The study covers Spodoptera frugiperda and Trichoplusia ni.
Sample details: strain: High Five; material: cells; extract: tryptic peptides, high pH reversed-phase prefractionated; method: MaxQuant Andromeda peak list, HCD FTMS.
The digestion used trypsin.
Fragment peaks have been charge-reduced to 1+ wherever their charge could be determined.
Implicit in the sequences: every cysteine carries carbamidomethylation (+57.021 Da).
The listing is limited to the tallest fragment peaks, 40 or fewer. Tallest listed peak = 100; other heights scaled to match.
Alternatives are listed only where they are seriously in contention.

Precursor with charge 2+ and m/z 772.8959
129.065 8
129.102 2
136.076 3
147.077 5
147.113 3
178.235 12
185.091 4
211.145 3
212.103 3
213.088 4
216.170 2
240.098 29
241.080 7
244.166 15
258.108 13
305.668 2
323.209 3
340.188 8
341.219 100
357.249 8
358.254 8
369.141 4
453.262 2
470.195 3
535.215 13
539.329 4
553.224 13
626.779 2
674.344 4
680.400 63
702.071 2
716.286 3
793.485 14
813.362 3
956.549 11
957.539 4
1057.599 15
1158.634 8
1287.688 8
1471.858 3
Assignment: EQETTYIPLEPPK [near certain]
Mods: none
Chemical formula: C70H109N15O24
Share of listed intensity explained: 73%
Bond coverage: 9 of 12
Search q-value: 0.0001
Taxon: Trichoplusia ni
Order not shown by the fragments: E1-Q2, P8-E10
What each peak is:
mz,ion
129.102,y1-H2O+
136.076,immonium Y
147.113,y1+
211.145,internal-IP
240.098,b2-H2O+
241.080,b2-NH3+
244.166,y2+
258.108,b2+
323.209,y3-H2O+
340.188,internal-PLE
341.219,y3+
369.141,b3-H2O+
680.400,y6+
793.485,y7+
956.549,y8+
1057.599,y9+
1158.634,y10+
1287.688,y11+